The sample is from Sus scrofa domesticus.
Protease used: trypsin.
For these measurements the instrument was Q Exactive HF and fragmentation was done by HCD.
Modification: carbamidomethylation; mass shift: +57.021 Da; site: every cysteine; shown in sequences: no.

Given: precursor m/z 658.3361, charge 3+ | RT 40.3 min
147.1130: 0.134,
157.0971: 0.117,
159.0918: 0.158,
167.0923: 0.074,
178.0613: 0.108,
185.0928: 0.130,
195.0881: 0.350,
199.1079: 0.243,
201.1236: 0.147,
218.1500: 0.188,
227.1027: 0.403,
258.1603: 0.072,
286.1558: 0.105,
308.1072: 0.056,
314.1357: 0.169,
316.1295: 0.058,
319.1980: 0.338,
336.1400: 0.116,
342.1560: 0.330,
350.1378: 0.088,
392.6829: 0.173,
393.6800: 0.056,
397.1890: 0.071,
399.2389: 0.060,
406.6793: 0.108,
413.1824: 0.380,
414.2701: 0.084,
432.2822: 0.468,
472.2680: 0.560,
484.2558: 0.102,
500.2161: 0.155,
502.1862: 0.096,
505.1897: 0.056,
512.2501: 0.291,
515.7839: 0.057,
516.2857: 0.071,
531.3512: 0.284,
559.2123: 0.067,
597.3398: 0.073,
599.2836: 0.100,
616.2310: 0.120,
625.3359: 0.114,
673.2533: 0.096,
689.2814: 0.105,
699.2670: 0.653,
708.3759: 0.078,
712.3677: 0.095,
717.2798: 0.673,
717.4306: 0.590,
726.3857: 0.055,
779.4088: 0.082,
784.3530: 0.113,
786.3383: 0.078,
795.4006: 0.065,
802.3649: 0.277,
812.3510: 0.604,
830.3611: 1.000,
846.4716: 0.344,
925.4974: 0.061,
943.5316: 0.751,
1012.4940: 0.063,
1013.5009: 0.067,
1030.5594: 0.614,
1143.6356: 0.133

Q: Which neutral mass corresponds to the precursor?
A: 1971.986 Da [(m/z − 1.00728) × 3].

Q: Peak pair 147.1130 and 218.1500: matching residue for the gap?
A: gap=71.0370; residue=alanine (A); residue mass=71.0371

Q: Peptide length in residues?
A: It has 18 residues.

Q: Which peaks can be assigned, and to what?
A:
y1 147.11
y2 218.15
y3 319.20
y4 432.28
y5 531.35
y6 717.43
y7 846.47
y8 943.53
y8++ 472.27
y9 1030.56
y9++ 515.78
y10 1143.64
b2 195.09
b3 342.16
b4 502.19
b5 559.21
b6 616.23
b7 717.28
b8 830.36
y2-NH3 201.12
y4-H2O 414.27
b7-H2O 699.27
b7-H2O++ 350.14
b8-H2O 812.35
b8-H2O++ 406.68
a2 167.09
a7 689.28
a8 802.36
SP-CO internal 157.10
SP internal 185.09
PE-CO internal 199.11
PE internal 227.10
WV-CO internal 258.16
WV internal 286.16
FC internal 308.11
SPE internal 314.14
EW internal 316.13
WVL internal 399.24
PEW internal 413.18
SPEW internal 500.22
PEWV internal 512.25
PEWVL internal 625.34
PEWVLT internal 726.39
imm W 159.09
y9++ 13C 516.29

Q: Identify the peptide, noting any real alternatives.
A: GHFCGGTLISPEWVLTAK
Estimated probability: 0.99

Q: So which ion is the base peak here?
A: m/z 830.3611 = b8; the first 8 residues (GHFCGGTL), charge 1+.

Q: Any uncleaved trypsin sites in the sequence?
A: Count: 0.